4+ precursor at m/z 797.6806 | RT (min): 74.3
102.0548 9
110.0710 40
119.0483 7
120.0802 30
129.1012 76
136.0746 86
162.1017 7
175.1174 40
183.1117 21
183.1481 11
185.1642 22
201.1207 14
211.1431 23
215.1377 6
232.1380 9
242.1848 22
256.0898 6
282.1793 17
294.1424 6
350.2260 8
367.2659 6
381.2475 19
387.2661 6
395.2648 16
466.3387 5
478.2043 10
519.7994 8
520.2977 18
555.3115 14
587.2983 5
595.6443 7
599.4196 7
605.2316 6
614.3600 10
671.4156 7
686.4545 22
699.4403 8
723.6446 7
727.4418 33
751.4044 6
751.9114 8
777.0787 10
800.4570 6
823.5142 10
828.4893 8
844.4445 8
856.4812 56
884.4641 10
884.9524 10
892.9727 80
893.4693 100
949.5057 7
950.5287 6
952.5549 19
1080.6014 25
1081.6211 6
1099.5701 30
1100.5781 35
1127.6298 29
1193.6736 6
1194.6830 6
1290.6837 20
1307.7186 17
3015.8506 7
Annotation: y1 at 175.1174; y3 at 387.2661; y5 at 599.4196; y6 at 686.4545; y7 at 823.5142; y8 at 952.5549; y9 at 1080.6014; y10 at 1193.6736; y11 at 1307.7186; y13++ at 751.4044; y15++ at 844.4445; y16++ at 892.9727; y16+++ at 595.6443; y17++ at 949.5057; b6 at 614.3600; b7 at 727.4418; b8 at 856.4812; b11 at 1127.6298; b12 at 1290.6837; y16-NH3++ at 884.4641; b2-NH3++ at 120.0802; b10-H2O++ at 519.7994; b10-NH3++ at 520.2977; b11-H2O++ at 555.3115; a7 at 699.4403; a8 at 828.4893; int VT-H2O at 183.1117; int IP-CO at 183.1481; int VT at 201.1207; int IP at 211.1431; int LT at 215.1377; immonium E at 102.0548; immonium H at 110.0710; immonium Y at 136.0746; y13++ 13C at 751.9114; y16++ 13C at 893.4693; y10 13C at 1194.6830
Candidate: VRLTSGIEVTAYIPGEGHNLQEHSIVLVR
Estimated confidence: high
Formula: C141H231N41O43; Monoisotopic mass: 3186.7149 Da; Error: -6.8 ppm; Bonds covered: 17 of 28; Protein match: Small ribosomal subunit protein uS12 (rpsL, P0A4A3); Protein's organism: Streptomyces coelicolor; Measured neutral mass: 3186.693 Da; Order not shown by the fragments: V1-G6, V9-A11, G15-E16, G17-H18, I25-V26, L27-V28

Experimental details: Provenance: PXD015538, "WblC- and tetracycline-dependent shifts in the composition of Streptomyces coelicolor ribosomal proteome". The specimen is from Streptomyces coelicolor A3(2). Conditions of this sample: strain: A3(2); material: 70S ribosome fraction; genotype: wild type; treatment: untreated. The digesting enzyme was trypsin. Recorded with HCD fragmentation (instrument: Q Exactive).